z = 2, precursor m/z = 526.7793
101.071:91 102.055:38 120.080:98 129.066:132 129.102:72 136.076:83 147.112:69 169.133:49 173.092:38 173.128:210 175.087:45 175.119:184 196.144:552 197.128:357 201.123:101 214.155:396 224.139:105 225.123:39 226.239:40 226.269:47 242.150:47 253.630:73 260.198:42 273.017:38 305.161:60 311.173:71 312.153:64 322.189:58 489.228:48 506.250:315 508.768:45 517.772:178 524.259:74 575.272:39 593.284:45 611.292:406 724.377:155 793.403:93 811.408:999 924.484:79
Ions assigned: 101.071 -> a1, 120.080 -> imm. F, 173.128 -> int IS-28, 175.119 -> y1, 201.123 -> int IS, 214.155 -> a2, 224.139 -> b2-18, 225.123 -> b2-17, 242.150 -> b2, 305.161 -> y2-17, 311.173 -> b3-18, 312.153 -> b3-17, 322.189 -> y2, 506.250 -> y3-18, 517.772 -> precursor-18^2+, 524.259 -> y3, 593.284 -> y4-18, 611.292 -> y4, 724.377 -> y5, 793.403 -> y6-18, 811.408 -> y6, 924.484 -> y7
Candidates, best first:
  QISLSW(+15.99)FR | 90%
Modifications: oxidation on W6
Elemental formula: C49H73N13O13
Monoisotopic mass: 1051.5451 Da
Mass error: -1.0 ppm
Intensity explained: 68%
Order taken from the database: none

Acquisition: Digestion was done with trypsin. Source instrument: Orbitrap Exploris 480.